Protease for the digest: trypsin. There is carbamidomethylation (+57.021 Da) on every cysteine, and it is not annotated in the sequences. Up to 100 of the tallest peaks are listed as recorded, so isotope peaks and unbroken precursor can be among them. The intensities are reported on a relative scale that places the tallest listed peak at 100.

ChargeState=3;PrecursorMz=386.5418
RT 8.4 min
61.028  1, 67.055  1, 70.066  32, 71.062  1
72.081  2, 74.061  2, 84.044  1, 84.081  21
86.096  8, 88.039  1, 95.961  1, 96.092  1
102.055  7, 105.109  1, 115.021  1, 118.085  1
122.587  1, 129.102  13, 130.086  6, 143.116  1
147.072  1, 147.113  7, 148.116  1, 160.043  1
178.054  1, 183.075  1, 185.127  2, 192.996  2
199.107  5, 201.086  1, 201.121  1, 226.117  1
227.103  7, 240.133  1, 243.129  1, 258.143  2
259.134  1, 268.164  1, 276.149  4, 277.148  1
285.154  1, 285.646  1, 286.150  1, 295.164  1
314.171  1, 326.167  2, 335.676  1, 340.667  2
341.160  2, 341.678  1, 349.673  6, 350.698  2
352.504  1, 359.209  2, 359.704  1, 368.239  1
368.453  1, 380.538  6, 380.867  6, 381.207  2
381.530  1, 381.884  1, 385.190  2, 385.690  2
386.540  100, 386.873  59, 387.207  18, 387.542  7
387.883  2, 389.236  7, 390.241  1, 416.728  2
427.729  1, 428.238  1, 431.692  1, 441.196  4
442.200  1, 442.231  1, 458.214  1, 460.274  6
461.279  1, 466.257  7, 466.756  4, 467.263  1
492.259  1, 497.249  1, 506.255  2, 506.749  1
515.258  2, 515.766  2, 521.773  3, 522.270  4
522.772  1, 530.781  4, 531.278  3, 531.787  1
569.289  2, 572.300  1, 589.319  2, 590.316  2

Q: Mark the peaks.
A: 70.066 imm P | 72.081 imm V | 74.061 y1^2 | 84.044 imm E-H2O | 84.081 imm K-NH3 | 86.096 imm L/I | 88.039 imm D | 102.055 imm E | 129.102 y1-H2O | 130.086 y1-NH3 | 147.113 y1 | 148.116 y1 isotope | 183.075 int(EA-H2O) | 185.127 int(AL) | 199.107 a2 | 201.086 int(EA) | 227.103 b2 | 258.143 y2-H2O | 259.134 y2-NH3 | 276.149 b5-H2O^2 | 285.154 b5^2 | 295.164 y5^2 | 314.171 int(EAL) | 326.167 b3 | 340.667 b6-H2O^2 | 341.160 b6-NH3^2 | 349.673 b6^2 | 350.698 y6-NH3^2 | 359.209 y6^2 | 380.538 p-H2O^3 | 380.867 p-NH3^3 | 386.540 p^3 | 386.873 p^3 isotope | 387.207 p^3 2nd isotope | 387.542 p^3 3rd isotope | 389.236 y3 | 390.241 y3 isotope | 416.728 y7^2 | 441.196 b4 | 442.200 b4 isotope | 460.274 y4 | 461.279 y4 isotope | 466.257 y8^2 | 466.756 y8^2 isotope | 497.249 b9-H2O^2 | 506.255 b9^2 | 521.773 y9-H2O^2 | 522.270 y9-NH3^2 | 522.772 y9-NH3^2 isotope | 530.781 y9^2 | 531.278 y9^2 isotope | 569.289 b5 | 572.300 y5-NH3 | 589.319 y5

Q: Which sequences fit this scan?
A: PEVDKEALEK
Confidence: 0.99